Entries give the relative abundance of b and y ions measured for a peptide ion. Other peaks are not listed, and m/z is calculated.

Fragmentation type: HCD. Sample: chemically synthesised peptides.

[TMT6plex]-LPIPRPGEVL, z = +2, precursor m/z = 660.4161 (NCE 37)
<pre>
mass 132.102 | rel_int 20 | label y1
mass 231.170 | rel_int 80 | label y2
mass 343.254 | rel_int 999 | label b1
mass 403.776 | rel_int 110 | label b5++
mass 440.307 | rel_int 40 | label b2
mass 514.287 | rel_int 110 | label y5
mass 545.335 | rel_int 160 | label b8++
mass 553.391 | rel_int 260 | label b3
mass 594.869 | rel_int 40 | label b9++
mass 767.441 | rel_int 130 | label y7
mass 880.525 | rel_int 20 | label y8
mass 977.578 | rel_int 919 | label y9
</pre>

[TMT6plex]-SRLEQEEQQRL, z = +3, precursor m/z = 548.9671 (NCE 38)
<pre>
mass 132.102 | rel_int 120 | label y1
mass 237.155 | rel_int 250 | label b2++
mass 288.203 | rel_int 140 | label y2
mass 293.697 | rel_int 60 | label b3++
mass 317.202 | rel_int 30 | label b1
mass 358.219 | rel_int 559 | label b4++
mass 416.262 | rel_int 190 | label y3
mass 422.248 | rel_int 210 | label b5++
mass 486.769 | rel_int 579 | label b6++
mass 544.320 | rel_int 460 | label y4
mass 551.291 | rel_int 999 | label b7++
mass 615.320 | rel_int 719 | label b8++
mass 664.849 | rel_int 20 | label y10++
mass 673.363 | rel_int 410 | label y5
mass 679.349 | rel_int 380 | label b9++
mass 715.430 | rel_int 50 | label b4
mass 802.405 | rel_int 230 | label y6
mass 930.464 | rel_int 180 | label y7
mass 1059.506 | rel_int 50 | label y8
mass 1101.574 | rel_int 30 | label b7
mass 1172.591 | rel_int 30 | label y9
mass 1229.632 | rel_int 20 | label b8
</pre>

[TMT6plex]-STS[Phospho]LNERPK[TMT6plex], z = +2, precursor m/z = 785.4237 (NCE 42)
<pre>
mass 317.202 | rel_int 450 | label b1
mass 376.276 | rel_int 130 | label y1
mass 418.250 | rel_int 190 | label b2
mass 436.761 | rel_int 50 | label y5++
mass 473.328 | rel_int 999 | label y2
mass 493.303 | rel_int 60 | label y6++
mass 629.430 | rel_int 240 | label y3
mass 758.472 | rel_int 80 | label y4
mass 872.515 | rel_int 90 | label y5
mass 985.599 | rel_int 110 | label y6
</pre>

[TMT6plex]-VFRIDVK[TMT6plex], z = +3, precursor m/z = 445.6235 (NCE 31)
<pre>
mass 238.176 | rel_int 20 | label y2++
mass 295.689 | rel_int 10 | label y3++
mass 316.708 | rel_int 180 | label b3++
mass 329.239 | rel_int 120 | label b1
mass 376.276 | rel_int 290 | label y1
mass 430.763 | rel_int 819 | label b5++
mass 475.344 | rel_int 519 | label y2
mass 476.307 | rel_int 30 | label b2
mass 480.297 | rel_int 20 | label b6++
mass 503.816 | rel_int 80 | label y6++
mass 590.371 | rel_int 999 | label y3
mass 703.455 | rel_int 90 | label y4
mass 860.519 | rel_int 20 | label b5
</pre>

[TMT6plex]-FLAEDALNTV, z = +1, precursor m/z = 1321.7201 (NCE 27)
<pre>
mass 377.239 | rel_int 140 | label b1
mass 490.323 | rel_int 260 | label b2
mass 561.360 | rel_int 280 | label b3
mass 690.402 | rel_int 340 | label b4
mass 805.429 | rel_int 999 | label b5
mass 876.466 | rel_int 729 | label b6
mass 945.489 | rel_int 20 | label y9
mass 989.551 | rel_int 889 | label b7
mass 1103.593 | rel_int 549 | label b8
mass 1204.641 | rel_int 390 | label b9
</pre>

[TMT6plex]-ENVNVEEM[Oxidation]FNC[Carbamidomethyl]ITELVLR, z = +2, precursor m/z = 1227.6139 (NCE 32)
<pre>
mass 175.119 | rel_int 599 | label y1
mass 288.203 | rel_int 200 | label y2
mass 359.213 | rel_int 799 | label b1
mass 387.271 | rel_int 150 | label y3
mass 473.256 | rel_int 799 | label b2
mass 500.355 | rel_int 450 | label y4
mass 572.324 | rel_int 899 | label b3
mass 629.398 | rel_int 150 | label y5
mass 686.367 | rel_int 999 | label b4
mass 730.446 | rel_int 250 | label y6
mass 785.435 | rel_int 949 | label b5
mass 843.530 | rel_int 100 | label y7
mass 914.478 | rel_int 599 | label b6
mass 1003.560 | rel_int 200 | label y8
mass 1043.521 | rel_int 500 | label b7
mass 1117.603 | rel_int 150 | label y9
mass 1264.672 | rel_int 150 | label y10
</pre>

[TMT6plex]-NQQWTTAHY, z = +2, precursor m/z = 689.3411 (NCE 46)
<pre>
mass 319.140 | rel_int 250 | label y2
mass 344.213 | rel_int 420 | label b1
mass 472.272 | rel_int 619 | label b2
mass 600.330 | rel_int 999 | label b3
mass 786.410 | rel_int 210 | label b4
mass 887.457 | rel_int 110 | label b5
mass 988.505 | rel_int 30 | label b6
</pre>

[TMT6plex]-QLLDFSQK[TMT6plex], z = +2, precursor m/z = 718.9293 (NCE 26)
<pre>
mass 358.229 | rel_int 470 | label b1
mass 376.276 | rel_int 160 | label y1
mass 471.313 | rel_int 230 | label b2
mass 504.334 | rel_int 40 | label y2
mass 584.397 | rel_int 300 | label b3
mass 591.366 | rel_int 140 | label y3
mass 699.424 | rel_int 999 | label b4
mass 738.435 | rel_int 859 | label y4
mass 846.492 | rel_int 160 | label b5
mass 853.462 | rel_int 310 | label y5
mass 933.524 | rel_int 40 | label b6
mass 966.546 | rel_int 210 | label y6
mass 1061.583 | rel_int 50 | label b7
mass 1079.630 | rel_int 400 | label y7
</pre>

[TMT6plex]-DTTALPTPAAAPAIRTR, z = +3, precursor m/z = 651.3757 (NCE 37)
<pre>
mass 175.119 | rel_int 100 | label y1
mass 276.167 | rel_int 30 | label y2
mass 345.197 | rel_int 100 | label b1
mass 357.224 | rel_int 300 | label y6++
mass 392.743 | rel_int 110 | label y7++
mass 428.262 | rel_int 60 | label y8++
mass 432.268 | rel_int 20 | label y3
mass 446.245 | rel_int 50 | label b2
mass 463.780 | rel_int 20 | label y9++
mass 512.307 | rel_int 729 | label y10++
mass 545.352 | rel_int 10 | label y4
mass 547.292 | rel_int 150 | label b3
mass 562.830 | rel_int 30 | label y11++
mass 611.357 | rel_int 230 | label y12++
mass 616.389 | rel_int 20 | label y5
mass 618.330 | rel_int 899 | label b4
mass 667.899 | rel_int 30 | label y13++
mass 703.417 | rel_int 130 | label y14++
mass 713.442 | rel_int 360 | label y6
mass 731.414 | rel_int 999 | label b5
mass 753.941 | rel_int 20 | label y15++
mass 784.479 | rel_int 100 | label y7
mass 804.465 | rel_int 70 | label y16++
mass 828.466 | rel_int 30 | label b6
mass 838.980 | rel_int 10 | label b15++
mass 855.516 | rel_int 80 | label y8
mass 889.504 | rel_int 20 | label b16++
mass 926.553 | rel_int 50 | label y9
mass 929.514 | rel_int 180 | label b7
mass 1023.606 | rel_int 170 | label y10
mass 1124.653 | rel_int 30 | label y11
mass 1221.706 | rel_int 40 | label y12
</pre>

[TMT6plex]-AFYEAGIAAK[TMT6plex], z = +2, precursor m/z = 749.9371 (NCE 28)
<pre>
mass 301.207 | rel_int 799 | label b1
mass 376.276 | rel_int 589 | label y1
mass 447.313 | rel_int 589 | label y2
mass 448.276 | rel_int 639 | label b2
mass 518.350 | rel_int 869 | label y3
mass 611.339 | rel_int 539 | label b3
mass 631.434 | rel_int 280 | label y4
mass 688.456 | rel_int 669 | label y5
mass 740.382 | rel_int 999 | label b4
mass 759.493 | rel_int 959 | label y6
mass 811.419 | rel_int 669 | label b5
mass 868.440 | rel_int 400 | label b6
mass 888.535 | rel_int 480 | label y7
mass 981.524 | rel_int 500 | label b7
mass 1051.599 | rel_int 490 | label y8
mass 1052.561 | rel_int 500 | label b8
mass 1123.599 | rel_int 200 | label b9
mass 1198.667 | rel_int 430 | label y9
</pre>

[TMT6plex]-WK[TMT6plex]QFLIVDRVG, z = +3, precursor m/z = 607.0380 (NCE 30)
<pre>
mass 175.108 | rel_int 95 | label y2
mass 331.209 | rel_int 999 | label y3
mass 387.257 | rel_int 357 | label b2++
mass 416.250 | rel_int 131 | label b1
mass 446.236 | rel_int 59 | label y4
mass 451.287 | rel_int 440 | label b3++
mass 524.821 | rel_int 678 | label b4++
mass 545.304 | rel_int 214 | label y5
mass 581.363 | rel_int 963 | label b5++
mass 637.905 | rel_int 809 | label b6++
mass 658.388 | rel_int 321 | label y6
mass 687.439 | rel_int 309 | label b7++
mass 702.432 | rel_int 285 | label y10++
mass 744.953 | rel_int 928 | label b8++
mass 771.472 | rel_int 214 | label y7
mass 918.541 | rel_int 107 | label y8
mass 1046.599 | rel_int 83 | label y9
</pre>

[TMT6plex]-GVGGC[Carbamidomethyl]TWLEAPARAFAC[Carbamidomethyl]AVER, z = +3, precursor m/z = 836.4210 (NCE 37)
<pre>
mass 175.119 | rel_int 819 | label y1
mass 287.192 | rel_int 200 | label b1
mass 304.162 | rel_int 60 | label y2
mass 386.260 | rel_int 200 | label b2
mass 403.230 | rel_int 30 | label y3
mass 443.282 | rel_int 70 | label b3
mass 500.303 | rel_int 60 | label b4
mass 540.274 | rel_int 40 | label y9++
mass 624.319 | rel_int 110 | label y11++
mass 634.298 | rel_int 50 | label y5
mass 659.838 | rel_int 999 | label y12++
mass 660.334 | rel_int 839 | label b5
mass 705.335 | rel_int 90 | label y6
mass 724.359 | rel_int 40 | label y13++
mass 761.381 | rel_int 450 | label b6
mass 780.901 | rel_int 40 | label y14++
mass 792.911 | rel_int 60 | label b13++
mass 828.430 | rel_int 30 | label b14++
mass 852.403 | rel_int 120 | label y7
mass 873.941 | rel_int 40 | label y15++
mass 901.964 | rel_int 40 | label b15++
mass 923.440 | rel_int 180 | label y8
mass 937.483 | rel_int 30 | label b16++
mass 947.461 | rel_int 290 | label b7
mass 1004.480 | rel_int 20 | label y17++
mass 1017.498 | rel_int 120 | label b17++
mass 1032.991 | rel_int 30 | label y18++
mass 1053.017 | rel_int 100 | label b18++
mass 1060.545 | rel_int 100 | label b8
mass 1061.501 | rel_int 160 | label y19++
mass 1102.551 | rel_int 70 | label b19++
mass 1111.036 | rel_int 50 | label y20++
mass 1167.072 | rel_int 160 | label b20++
mass 1189.587 | rel_int 230 | label b9
mass 1260.624 | rel_int 60 | label b10
mass 1318.668 | rel_int 20 | label y12
</pre>

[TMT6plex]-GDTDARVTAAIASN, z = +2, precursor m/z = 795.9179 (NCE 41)
<pre>
mass 133.061 | rel_int 60 | label y1
mass 220.093 | rel_int 80 | label y2
mass 287.192 | rel_int 60 | label b1
mass 291.130 | rel_int 40 | label y3
mass 402.219 | rel_int 400 | label b2
mass 472.754 | rel_int 20 | label b7++
mass 503.266 | rel_int 80 | label b3
mass 523.277 | rel_int 90 | label b8++
mass 558.796 | rel_int 230 | label b9++
mass 594.315 | rel_int 619 | label b10++
mass 618.293 | rel_int 999 | label b4
mass 650.857 | rel_int 270 | label b11++
mass 686.375 | rel_int 160 | label b12++
mass 689.330 | rel_int 130 | label b5
mass 729.891 | rel_int 80 | label b13++
mass 902.505 | rel_int 20 | label y9
mass 973.543 | rel_int 430 | label y10
mass 1088.569 | rel_int 30 | label y11
mass 1116.585 | rel_int 30 | label b9
mass 1187.622 | rel_int 70 | label b10
mass 1189.617 | rel_int 80 | label y12
</pre>

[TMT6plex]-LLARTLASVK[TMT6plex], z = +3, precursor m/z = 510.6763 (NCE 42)
<pre>
mass 238.176 | rel_int 10 | label y2++
mass 342.242 | rel_int 330 | label b4++
mass 343.254 | rel_int 470 | label b1
mass 376.276 | rel_int 999 | label y1
mass 392.766 | rel_int 80 | label b5++
mass 449.308 | rel_int 60 | label b6++
mass 456.338 | rel_int 529 | label b2
mass 475.344 | rel_int 380 | label y2
mass 484.826 | rel_int 60 | label b7++
mass 502.327 | rel_int 40 | label y7++
mass 527.375 | rel_int 350 | label b3
mass 528.342 | rel_int 190 | label b8++
mass 537.845 | rel_int 100 | label y8++
mass 562.376 | rel_int 779 | label y3
mass 577.877 | rel_int 80 | label b9++
mass 594.387 | rel_int 200 | label y9++
mass 633.413 | rel_int 689 | label y4
mass 683.477 | rel_int 20 | label b4
mass 746.497 | rel_int 170 | label y5
mass 784.524 | rel_int 20 | label b5
mass 847.545 | rel_int 150 | label y6
mass 897.608 | rel_int 20 | label b6
mass 968.645 | rel_int 30 | label b7
mass 1055.677 | rel_int 40 | label b8
mass 1154.746 | rel_int 30 | label b9
</pre>